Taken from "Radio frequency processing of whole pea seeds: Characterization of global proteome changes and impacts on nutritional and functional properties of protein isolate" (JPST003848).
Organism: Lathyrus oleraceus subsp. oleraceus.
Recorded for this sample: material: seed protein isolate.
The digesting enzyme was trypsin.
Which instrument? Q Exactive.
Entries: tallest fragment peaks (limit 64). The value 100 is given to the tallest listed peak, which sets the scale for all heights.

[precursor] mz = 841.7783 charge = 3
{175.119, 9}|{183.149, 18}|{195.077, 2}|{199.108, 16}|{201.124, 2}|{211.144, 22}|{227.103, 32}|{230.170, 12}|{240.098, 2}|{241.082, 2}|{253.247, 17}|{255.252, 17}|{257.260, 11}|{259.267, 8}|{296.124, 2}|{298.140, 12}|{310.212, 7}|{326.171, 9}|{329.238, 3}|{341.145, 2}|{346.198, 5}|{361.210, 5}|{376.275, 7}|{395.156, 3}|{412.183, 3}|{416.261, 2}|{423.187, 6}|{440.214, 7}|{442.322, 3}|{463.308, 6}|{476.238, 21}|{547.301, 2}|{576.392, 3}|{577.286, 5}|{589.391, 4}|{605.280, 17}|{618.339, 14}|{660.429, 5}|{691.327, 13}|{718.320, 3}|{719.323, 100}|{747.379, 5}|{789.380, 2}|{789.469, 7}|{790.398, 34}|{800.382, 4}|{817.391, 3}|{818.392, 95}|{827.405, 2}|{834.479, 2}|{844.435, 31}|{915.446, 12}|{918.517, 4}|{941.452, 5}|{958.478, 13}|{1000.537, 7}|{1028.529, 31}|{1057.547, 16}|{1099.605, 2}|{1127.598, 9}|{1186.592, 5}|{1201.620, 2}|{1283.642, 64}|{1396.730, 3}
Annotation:
719.32,b(4)
818.39,b(5)
1283.64,y(12)
790.40,a(5)
227.10,internal PE
1028.53,b(7)
844.44,y(8)
211.14,internal PL
476.24,b(2)
183.15,internal PL-CO
605.28,b(3)
199.11,internal PE-CO
1057.55,y(10)
618.34,y(6)
958.48,y(9)
691.33,a(4)
230.17,whole tag
915.45,b(6)
298.14,internal PEA
1127.60,b(8)
326.17,internal PEV
175.12,y(1)
440.21,internal ENVP
1000.54,a(7)
310.21,internal VPL
747.38,y(7)
577.29,a(3)
1186.59,y(11)
361.21,b(1)
941.45,y(9)-NH3
800.38,b(5)-H2O
1396.73,y(13)
412.18,internal NPEA
341.15,internal NPE
416.26,y(4)
827.41,y(8)-NH3
547.30,y(5)
1099.61,a(8)
Best hit: [TMT6plex]-MDENVPLVIPEVNPEAMAGIR [high]
Elemental formula: C107[13C]4H184N27[15N]O34S2 | Calculated monoisotopic mass: 2522.3076 Da | Precursor error: +2.2 ppm | Share of listed intensity explained: 84% | Cleavages seen: 18 of 20 | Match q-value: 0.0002 | Protein match: aspartate-semialdehyde dehydrogenase (KIW84_070154, A0A9D4VFF3) | Residues: 138-158 | Protein's organism: Pisum sativum | Measured neutral mass: 2522.313 Da